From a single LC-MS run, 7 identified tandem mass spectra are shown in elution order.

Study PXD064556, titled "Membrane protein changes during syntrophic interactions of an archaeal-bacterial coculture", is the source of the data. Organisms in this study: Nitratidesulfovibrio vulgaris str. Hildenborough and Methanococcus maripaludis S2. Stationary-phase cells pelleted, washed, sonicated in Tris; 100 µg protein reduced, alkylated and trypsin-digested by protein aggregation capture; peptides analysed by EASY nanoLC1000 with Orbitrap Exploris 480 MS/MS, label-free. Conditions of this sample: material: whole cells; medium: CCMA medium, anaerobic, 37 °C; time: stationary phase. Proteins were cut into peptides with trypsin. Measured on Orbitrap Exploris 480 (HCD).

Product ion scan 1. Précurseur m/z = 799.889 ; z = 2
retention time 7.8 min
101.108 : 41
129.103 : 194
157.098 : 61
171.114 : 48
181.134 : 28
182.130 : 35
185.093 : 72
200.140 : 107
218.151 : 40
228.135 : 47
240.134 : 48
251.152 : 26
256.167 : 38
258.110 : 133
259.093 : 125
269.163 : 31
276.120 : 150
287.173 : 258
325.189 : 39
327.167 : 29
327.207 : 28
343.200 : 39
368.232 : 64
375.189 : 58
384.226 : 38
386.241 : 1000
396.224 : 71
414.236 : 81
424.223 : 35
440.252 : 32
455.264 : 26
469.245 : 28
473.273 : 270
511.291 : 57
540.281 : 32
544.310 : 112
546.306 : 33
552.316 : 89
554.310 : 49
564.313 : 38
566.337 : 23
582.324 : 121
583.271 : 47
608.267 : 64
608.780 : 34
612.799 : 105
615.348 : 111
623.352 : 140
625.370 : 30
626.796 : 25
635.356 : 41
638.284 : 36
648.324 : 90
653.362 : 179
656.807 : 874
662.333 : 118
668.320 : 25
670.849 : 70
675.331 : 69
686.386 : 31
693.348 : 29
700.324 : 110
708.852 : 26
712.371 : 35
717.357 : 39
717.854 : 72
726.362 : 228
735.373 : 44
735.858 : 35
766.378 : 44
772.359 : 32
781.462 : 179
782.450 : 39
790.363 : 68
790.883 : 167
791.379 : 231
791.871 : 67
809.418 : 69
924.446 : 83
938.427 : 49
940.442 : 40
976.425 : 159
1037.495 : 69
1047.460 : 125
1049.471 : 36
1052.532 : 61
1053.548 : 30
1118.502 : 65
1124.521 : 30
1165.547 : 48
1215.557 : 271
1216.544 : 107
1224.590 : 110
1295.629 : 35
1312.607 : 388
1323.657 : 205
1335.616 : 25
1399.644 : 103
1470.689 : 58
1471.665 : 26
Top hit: KASPPAAGEDKGDVQE [0.99]
From protein: Flagellar assembly factor FliW (fliW, Q72EP7)
Observed mass: 1597.763 Da
Annotation: y(2) = 276.120, y(3) = 375.189, y(6) = 675.331, y(7) = 790.363, y(9) = 976.425, y(10) = 1047.460, y(11) = 1118.502, y(12) = 1215.557, y(13) = 1312.607, y(13)++ = 656.807, y(14) = 1399.644, y(14)++ = 700.324, y(15) = 1470.689, b(2) = 200.140, b(3) = 287.173, b(4) = 384.226, b(6) = 552.316, b(7) = 623.352, b(9) = 809.418, b(10) = 924.446, b(11) = 1052.532, b(13) = 1224.590, b(13)++ = 612.799, b(14) = 1323.657, b(14)++ = 662.333, b(15)++ = 726.362, y(2)-H2O = 258.110, y(2)-NH3 = 259.093, b(2)-H2O = 182.130, b(3)-H2O = 269.163, b(15)-H2O++ = 717.357, b(15)-NH3++ = 717.854, a(1) = 101.108, parent-H2O++ = 790.883, parent-NH3++ = 791.379, int SP-CO = 157.098, int SP = 185.093, int VQ = 228.135, int PAA = 240.134

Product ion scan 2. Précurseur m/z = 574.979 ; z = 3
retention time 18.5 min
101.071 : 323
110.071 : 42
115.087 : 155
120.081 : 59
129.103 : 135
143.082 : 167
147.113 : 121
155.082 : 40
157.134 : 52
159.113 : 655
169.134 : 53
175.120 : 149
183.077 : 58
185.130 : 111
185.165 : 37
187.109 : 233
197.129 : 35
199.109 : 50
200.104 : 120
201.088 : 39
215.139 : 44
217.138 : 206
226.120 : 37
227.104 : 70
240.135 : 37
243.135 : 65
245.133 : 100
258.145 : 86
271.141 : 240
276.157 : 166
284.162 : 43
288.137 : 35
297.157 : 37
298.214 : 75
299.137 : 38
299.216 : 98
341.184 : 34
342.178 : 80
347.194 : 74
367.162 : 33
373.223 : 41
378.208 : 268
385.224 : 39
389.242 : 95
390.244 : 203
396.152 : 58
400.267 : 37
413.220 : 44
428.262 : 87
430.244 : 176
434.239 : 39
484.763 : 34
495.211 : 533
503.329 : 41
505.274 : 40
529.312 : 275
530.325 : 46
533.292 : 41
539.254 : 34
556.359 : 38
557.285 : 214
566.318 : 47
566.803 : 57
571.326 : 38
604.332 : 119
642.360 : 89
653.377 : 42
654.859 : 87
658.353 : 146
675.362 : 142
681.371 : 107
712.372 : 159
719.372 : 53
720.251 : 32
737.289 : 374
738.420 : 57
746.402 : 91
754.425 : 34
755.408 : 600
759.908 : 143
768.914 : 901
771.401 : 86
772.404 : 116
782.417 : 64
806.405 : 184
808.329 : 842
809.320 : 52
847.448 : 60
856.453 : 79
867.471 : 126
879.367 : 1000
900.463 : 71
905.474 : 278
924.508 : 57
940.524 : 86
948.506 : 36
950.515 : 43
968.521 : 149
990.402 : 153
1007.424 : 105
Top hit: SVLDRAPQTPEVGPTR [0.99]
From protein: Anthranilate synthase, component I (DVU_0465, Q72EV3)
Observed mass: 1721.915 Da
Annotation: y(1) = 175.120, y(3) = 373.223, y(4) = 430.244, y(5) = 529.312, y(6) = 658.353, y(7) = 755.408, y(7)++ = 378.208, y(8) = 856.453, y(12)++ = 654.859, y(13)++ = 712.372, y(14)++ = 768.914, b(2) = 187.109, b(5) = 571.326, b(6) = 642.360, b(8) = 867.471, b(8)++ = 434.239, b(9) = 968.521, b(9)++ = 484.763, b(10)++ = 533.292, y(4)-NH3 = 413.220, y(14)-H2O++ = 759.908, b(9)-H2O = 950.515, a(2) = 159.113, a(9) = 940.524, int APQ = 297.157, int LDR = 385.224, immonium Q = 101.071
Looks chimeric with: MIVSDVAGTTR/2 at m/z 575.30, with b(2) = 245.133, y(5) = 505.274, y(7) = 719.372, y(8) = 806.405, y(9) = 905.474

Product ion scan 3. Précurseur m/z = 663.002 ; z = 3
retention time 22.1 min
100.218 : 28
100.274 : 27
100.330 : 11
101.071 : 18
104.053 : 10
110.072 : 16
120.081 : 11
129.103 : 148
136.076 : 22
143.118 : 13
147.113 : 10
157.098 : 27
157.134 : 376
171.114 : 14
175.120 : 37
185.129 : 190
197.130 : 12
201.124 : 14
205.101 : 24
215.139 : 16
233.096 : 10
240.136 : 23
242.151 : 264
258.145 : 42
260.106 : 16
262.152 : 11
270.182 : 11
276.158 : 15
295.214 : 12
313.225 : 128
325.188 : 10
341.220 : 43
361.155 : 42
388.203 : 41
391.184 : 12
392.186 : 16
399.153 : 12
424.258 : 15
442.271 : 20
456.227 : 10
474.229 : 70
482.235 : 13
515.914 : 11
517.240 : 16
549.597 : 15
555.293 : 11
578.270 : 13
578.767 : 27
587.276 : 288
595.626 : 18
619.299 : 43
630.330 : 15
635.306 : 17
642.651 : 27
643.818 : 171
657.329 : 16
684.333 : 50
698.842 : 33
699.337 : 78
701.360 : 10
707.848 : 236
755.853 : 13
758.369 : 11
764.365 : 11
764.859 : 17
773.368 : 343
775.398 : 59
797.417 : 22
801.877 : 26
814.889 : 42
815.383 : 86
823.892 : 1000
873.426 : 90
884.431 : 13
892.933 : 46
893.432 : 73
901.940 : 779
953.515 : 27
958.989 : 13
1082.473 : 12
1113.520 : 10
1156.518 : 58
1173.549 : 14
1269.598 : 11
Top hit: ALGVTMQLPEGDRHGYSR [0.99]
From protein: ATP-dependent zinc metalloprotease FtsH (ftsH, Q72CK5)
Observed mass: 1985.984 Da
Annotation: y(1) = 175.120, y(2) = 262.152, y(4) = 482.235, y(5) = 619.299, y(6) = 775.398, y(6)++ = 388.203, y(8)++ = 474.229, y(10) = 1173.549, y(10)++ = 587.276, y(11)++ = 643.818, y(12)++ = 707.848, y(13)++ = 773.368, y(14)++ = 823.892, y(15)++ = 873.426, y(16)++ = 901.940, b(2) = 185.129, b(3) = 242.151, b(4) = 341.220, b(5) = 442.271, y(6)-NH3 = 758.369, y(10)-NH3 = 1156.518, y(10)-H2O++ = 578.270, y(10)-NH3++ = 578.767, y(11)-NH3 = 1269.598, y(11)-NH3++ = 635.306, y(12)-H2O++ = 698.842, y(12)-NH3++ = 699.337, y(13)-H2O++ = 764.365, y(13)-NH3++ = 764.859, y(14)-H2O++ = 814.889, y(14)-NH3++ = 815.383, y(16)-H2O++ = 892.933, y(16)-NH3++ = 893.432, b(5)-H2O = 424.258, b(6)-H2O = 555.293, a(2) = 157.134, a(4) = 313.225, parent-NH3+++ = 657.329, int GV-CO = 129.103, int LG-CO = 143.118, int GV = 157.098, int LG = 171.114, int VT = 201.124, int TM-CO = 205.101, int TM = 233.096, int GVT-H2O = 240.136, int GVT = 258.145, int MQ = 260.106, int LGV = 270.182, int TMQ = 361.155, int PEGD = 399.153, immonium Q = 101.071, immonium M = 104.053, immonium H = 110.072, immonium Y = 136.076

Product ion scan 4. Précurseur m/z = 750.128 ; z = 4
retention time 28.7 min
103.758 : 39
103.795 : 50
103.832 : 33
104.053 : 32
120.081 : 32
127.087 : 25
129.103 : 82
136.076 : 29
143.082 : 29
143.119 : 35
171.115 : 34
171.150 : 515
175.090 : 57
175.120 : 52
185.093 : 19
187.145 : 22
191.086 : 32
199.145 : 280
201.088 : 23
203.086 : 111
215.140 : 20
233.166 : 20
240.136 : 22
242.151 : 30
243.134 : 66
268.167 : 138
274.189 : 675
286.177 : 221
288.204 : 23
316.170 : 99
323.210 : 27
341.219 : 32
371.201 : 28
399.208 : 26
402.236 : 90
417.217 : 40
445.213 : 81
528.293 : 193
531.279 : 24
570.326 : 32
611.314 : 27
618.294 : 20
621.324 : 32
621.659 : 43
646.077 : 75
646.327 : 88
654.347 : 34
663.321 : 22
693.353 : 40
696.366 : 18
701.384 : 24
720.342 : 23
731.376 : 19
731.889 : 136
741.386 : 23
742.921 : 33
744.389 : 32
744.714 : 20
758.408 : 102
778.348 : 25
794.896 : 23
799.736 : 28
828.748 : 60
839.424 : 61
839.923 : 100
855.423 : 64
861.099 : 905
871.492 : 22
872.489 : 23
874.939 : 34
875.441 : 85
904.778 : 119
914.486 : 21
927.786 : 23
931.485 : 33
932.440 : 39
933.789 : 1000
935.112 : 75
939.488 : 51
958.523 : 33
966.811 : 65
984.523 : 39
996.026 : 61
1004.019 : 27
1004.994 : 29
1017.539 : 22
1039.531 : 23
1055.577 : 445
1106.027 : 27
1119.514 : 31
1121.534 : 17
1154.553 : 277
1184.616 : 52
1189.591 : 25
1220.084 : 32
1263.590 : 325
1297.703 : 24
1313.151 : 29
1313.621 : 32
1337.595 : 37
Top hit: VVSMPSSSVFDRQDAAYRESVLPSDVR [0.90]
From protein: Transketolase (tkt, Q728S3)
Observed mass: 2996.483 Da
Annotation: y(1) = 175.120, y(2) = 274.189, y(8) = 872.489, y(12)++ = 696.366, y(13)++ = 731.889, y(16)++ = 931.485, y(16)+++ = 621.324, y(21)+++ = 799.736, y(22)+++ = 828.748, y(23)+++ = 861.099, y(24)+++ = 904.778, y(25)+++ = 933.789, y(26)+++ = 966.811, b(2) = 199.145, b(3) = 286.177, b(4) = 417.217, y(3)-H2O = 371.201, b(3)-H2O = 268.167, b(4)-H2O = 399.208, a(2) = 171.150, int AA = 143.082, int PS = 185.093, immonium M = 104.053, immonium F = 120.081, immonium Y = 136.076, y(16)+++ iso1 = 621.659
Looks chimeric with: AMLEPSLGGIEPGTK/2 at m/z 750.40, with b(2) = 203.086, b(3) = 316.170, y(4) = 402.236, b(4) = 445.213, y(5) = 531.279, y(7) = 701.384, y(8) = 758.408, y(9) = 871.492, y(10) = 958.523, y(11) = 1055.577, y(12) = 1184.616, y(13) = 1297.703

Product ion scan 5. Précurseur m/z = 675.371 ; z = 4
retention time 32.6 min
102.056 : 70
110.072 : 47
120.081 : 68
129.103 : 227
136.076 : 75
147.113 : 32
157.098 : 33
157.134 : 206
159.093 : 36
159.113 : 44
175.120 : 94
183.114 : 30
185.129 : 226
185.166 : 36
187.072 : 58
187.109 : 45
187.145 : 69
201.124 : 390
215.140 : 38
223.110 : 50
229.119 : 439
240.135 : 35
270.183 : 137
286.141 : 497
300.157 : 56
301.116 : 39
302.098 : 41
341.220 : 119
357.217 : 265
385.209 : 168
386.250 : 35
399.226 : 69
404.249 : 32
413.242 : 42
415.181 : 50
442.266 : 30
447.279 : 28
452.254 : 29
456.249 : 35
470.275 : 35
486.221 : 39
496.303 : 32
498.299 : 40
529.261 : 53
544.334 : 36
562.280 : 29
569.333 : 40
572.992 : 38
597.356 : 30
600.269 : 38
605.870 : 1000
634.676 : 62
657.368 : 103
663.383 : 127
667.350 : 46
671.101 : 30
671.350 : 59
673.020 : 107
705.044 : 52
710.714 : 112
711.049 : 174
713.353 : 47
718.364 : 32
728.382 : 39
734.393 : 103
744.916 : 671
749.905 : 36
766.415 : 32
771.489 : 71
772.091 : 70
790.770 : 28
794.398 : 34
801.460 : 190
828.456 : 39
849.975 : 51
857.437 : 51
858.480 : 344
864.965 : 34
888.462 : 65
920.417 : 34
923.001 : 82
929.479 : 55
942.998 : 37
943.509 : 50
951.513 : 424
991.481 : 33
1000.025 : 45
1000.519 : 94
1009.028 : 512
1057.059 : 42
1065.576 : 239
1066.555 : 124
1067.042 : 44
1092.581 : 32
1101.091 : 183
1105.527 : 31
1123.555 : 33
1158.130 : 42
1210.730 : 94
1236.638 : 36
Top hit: VEGVIALDGENIYDPKVDVVELRR [0.99]
From protein: Phosphate import ATP-binding protein PstB (pstB, Q72D46)
Observed mass: 2697.455 Da
Annotation: y(1) = 175.120, y(6) = 771.489, y(6)++ = 386.250, y(10) = 1210.730, y(10)++ = 605.870, y(10)+++ = 404.249, y(11)++ = 663.383, y(12)++ = 744.916, y(13)++ = 801.460, y(14)++ = 858.480, y(15)++ = 923.001, y(16)++ = 951.513, y(16)+++ = 634.676, y(17)++ = 1009.028, y(17)+++ = 673.020, y(18)++ = 1065.576, y(18)+++ = 710.714, y(19)++ = 1101.091, y(19)+++ = 734.393, y(20)+++ = 772.091, b(2) = 229.119, b(3) = 286.141, b(4) = 385.209, b(5) = 498.299, b(6) = 569.333, b(16)++ = 857.437, y(10)-NH3++ = 597.356, y(14)-NH3++ = 849.975, y(16)-NH3++ = 942.998, y(17)-H2O++ = 1000.025, y(17)-NH3++ = 1000.519, y(18)-NH3++ = 1057.059, y(19)-NH3++ = 1092.581, a(2) = 201.124, a(4) = 357.217, int GV-CO = 129.103, int GV = 157.098, int IA-CO = 157.134, int IA = 185.129, int EG = 187.072, int GVI = 270.183, int ALD = 300.157, int GEN = 301.116, int DGE = 302.098, int GVIA = 341.220, int EGVI = 399.226, int IALD = 413.242, int LDGE = 415.181, int KVDV = 442.266, immonium E = 102.056, immonium Y = 136.076, y(18)+++ iso1 = 711.049

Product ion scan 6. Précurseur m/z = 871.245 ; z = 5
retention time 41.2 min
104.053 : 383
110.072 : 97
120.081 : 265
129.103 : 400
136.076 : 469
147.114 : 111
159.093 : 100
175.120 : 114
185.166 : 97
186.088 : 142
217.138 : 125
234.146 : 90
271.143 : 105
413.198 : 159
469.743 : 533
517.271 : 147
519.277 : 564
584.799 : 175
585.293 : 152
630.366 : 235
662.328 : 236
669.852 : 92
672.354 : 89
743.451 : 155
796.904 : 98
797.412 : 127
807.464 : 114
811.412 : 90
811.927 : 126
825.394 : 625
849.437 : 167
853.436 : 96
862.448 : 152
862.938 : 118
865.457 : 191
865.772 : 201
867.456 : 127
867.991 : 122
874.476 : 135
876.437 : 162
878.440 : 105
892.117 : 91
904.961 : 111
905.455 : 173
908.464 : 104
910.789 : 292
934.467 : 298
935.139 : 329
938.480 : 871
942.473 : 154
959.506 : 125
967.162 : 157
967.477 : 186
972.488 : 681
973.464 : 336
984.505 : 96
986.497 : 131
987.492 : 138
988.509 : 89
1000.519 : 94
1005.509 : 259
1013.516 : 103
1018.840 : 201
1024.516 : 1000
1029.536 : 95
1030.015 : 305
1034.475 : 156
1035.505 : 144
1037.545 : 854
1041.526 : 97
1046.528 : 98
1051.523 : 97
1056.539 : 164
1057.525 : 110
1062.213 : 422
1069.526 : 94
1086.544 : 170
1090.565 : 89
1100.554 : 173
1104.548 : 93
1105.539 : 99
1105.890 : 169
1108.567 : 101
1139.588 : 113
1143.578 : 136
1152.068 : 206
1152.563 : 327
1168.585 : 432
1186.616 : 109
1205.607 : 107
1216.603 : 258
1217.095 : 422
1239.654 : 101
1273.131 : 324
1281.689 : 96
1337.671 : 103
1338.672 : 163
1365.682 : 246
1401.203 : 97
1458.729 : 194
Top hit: ARAAYEYLVMLGVNAGQLEMISYGKERPAVEGHGEAAWSK [0.99]
From protein: Peptidoglycan-associated lipoprotein (pal, Q726K3)
Observed mass: 4351.189 Da
Annotation: y(1) = 147.114, y(2) = 234.146, y(16)++ = 876.437, y(17)++ = 904.961, y(18)++ = 986.497, y(19)++ = 1030.015, y(20)++ = 1086.544, y(21)++ = 1152.068, y(22)++ = 1216.603, y(22)+++ = 811.412, y(23)++ = 1273.131, y(25)++ = 1365.682, y(25)+++ = 910.789, y(26)++ = 1401.203, y(26)+++ = 934.467, y(27)+++ = 972.488, y(29)+++ = 1024.516, y(30)+++ = 1062.213, y(31)+++ = 1105.890, b(6) = 662.328, b(7) = 825.394, b(7)++ = 413.198, b(8) = 938.480, b(8)++ = 469.743, b(9) = 1037.545, b(9)++ = 519.277, b(10) = 1168.585, b(10)++ = 584.799, b(11) = 1281.689, b(12) = 1338.672, b(12)++ = 669.852, b(15)++ = 811.927, b(27)+++ = 1005.509, y(1)-H2O = 129.103, y(11)-H2O = 1152.563, y(16)-H2O++ = 867.456, y(21)-NH3++ = 1143.578, int NA = 186.088, int GVN = 271.143, immonium M = 104.053, immonium H = 110.072, immonium Y = 136.076, immonium W = 159.093, y(22)++ iso1 = 1217.095

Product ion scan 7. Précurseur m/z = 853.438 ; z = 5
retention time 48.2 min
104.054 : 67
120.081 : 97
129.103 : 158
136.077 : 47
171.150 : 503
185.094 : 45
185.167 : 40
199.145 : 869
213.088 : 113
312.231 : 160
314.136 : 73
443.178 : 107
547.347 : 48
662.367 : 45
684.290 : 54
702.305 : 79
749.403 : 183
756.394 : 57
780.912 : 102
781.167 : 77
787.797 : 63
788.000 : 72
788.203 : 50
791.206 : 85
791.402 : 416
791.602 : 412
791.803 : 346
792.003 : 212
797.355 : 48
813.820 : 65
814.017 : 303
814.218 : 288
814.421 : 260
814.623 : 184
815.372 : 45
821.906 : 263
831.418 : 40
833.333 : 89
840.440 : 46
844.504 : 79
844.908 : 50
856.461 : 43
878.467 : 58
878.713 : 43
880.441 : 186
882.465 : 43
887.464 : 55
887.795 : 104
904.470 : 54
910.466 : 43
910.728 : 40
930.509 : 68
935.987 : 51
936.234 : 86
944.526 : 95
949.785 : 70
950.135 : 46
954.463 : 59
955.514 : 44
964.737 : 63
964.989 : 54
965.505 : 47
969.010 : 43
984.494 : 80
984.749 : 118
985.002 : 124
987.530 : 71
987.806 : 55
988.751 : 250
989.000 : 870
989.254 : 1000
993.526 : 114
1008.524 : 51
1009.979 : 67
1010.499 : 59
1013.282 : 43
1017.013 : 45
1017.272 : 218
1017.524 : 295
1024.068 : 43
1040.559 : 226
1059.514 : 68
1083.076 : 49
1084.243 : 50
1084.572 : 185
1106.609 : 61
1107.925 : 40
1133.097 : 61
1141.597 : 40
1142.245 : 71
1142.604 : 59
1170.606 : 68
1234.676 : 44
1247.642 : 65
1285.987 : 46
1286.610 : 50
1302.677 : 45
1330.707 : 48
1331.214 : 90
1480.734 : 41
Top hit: VVLPDTESTAMPSFKGPLEVEVEKTDEEVLLMSDLMRK [0.90]
From protein: Tungsten containing formylmethanofuran dehydrogenase, subunit D (fwdD, Q6LXU9)
Observed mass: 4262.154 Da
Annotation: y(4) = 547.347, y(5) = 662.367, y(6) = 749.403, y(7) = 880.441, y(8) = 993.526, y(9) = 1106.609, y(14)++ = 840.440, y(15)++ = 904.470, y(16)++ = 969.010, y(23)++ = 1330.707, y(23)+++ = 887.464, y(27)+++ = 1040.559, y(28)+++ = 1084.243, y(29)+++ = 1107.925, y(30)+++ = 1141.597, y(31)+++ = 1170.606, b(2) = 199.145, b(3) = 312.231, b(18)++ = 935.987, y(1)-H2O = 129.103, y(14)-H2O++ = 831.418, b(16)-H2O++ = 821.906, a(2) = 171.150, int PDT = 314.136, int PDTE = 443.178, immonium M = 104.054, immonium F = 120.081, y(23)+++ iso1 = 887.795, y(28)+++ iso1 = 1084.572, y(23)++ iso1 = 1331.214